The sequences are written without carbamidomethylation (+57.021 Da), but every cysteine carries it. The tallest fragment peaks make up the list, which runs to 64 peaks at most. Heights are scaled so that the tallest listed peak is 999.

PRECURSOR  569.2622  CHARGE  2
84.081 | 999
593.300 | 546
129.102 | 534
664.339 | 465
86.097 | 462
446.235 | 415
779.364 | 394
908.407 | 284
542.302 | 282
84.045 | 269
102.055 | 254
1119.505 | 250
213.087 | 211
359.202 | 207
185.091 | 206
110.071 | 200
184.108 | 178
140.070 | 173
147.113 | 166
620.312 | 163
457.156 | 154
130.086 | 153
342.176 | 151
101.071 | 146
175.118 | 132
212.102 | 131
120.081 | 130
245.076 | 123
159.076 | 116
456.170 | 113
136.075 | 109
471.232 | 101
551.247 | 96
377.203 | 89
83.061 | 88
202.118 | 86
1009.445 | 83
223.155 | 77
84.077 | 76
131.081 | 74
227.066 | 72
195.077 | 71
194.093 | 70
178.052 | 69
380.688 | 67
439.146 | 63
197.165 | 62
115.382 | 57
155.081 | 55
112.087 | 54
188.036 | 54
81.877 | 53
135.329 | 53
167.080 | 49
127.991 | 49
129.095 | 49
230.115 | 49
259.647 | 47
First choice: QTEN[+0.9840]AFSPSR
Conf.: 0.99
Alternatives: none
PTMs: deamidation on N4 | Molecular formula: C47H72N14O19 | Calculated mass: 1136.5098 Da | Matched intensity: 43% | Bonds covered: 8 of 9 | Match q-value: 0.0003 | Measured neutral mass: 1136.510 Da | Stretches of unproven order: P8-S9
What each peak is: 84.05 [Imm-E-H2O], 101.07 [a1], 102.06 [Imm-E], 112.09 [Imm-R-NH3], 120.08 [Imm-F], 175.12 [y1], 202.12 [a2], 212.10 [b2-H2O], 213.09 [b2-NH3], 230.12 [b2], 342.18 [y3-NH3], 359.20 [y3], 446.24 [y4], 456.17 [b4-H2O], 457.16 [b4-NH3], 593.30 [y5], 664.34 [y6], 779.36 [y7], 908.41 [y8], 1009.45 [y9]

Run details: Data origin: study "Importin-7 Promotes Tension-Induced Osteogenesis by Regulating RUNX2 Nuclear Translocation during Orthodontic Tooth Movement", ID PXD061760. Species of origin: Rattus norvegicus. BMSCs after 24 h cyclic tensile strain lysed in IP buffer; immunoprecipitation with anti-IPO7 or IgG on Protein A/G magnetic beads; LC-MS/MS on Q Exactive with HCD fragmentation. The sample: material: bone marrow mesenchymal stem cells (lysate); pull-down: anti-IPO7 antibody; extract: immunoprecipitate. Protease used: trypsin. Tandem mass spectra were obtained on Q Exactive. Note that fragments of known charge are reported as if singly charged.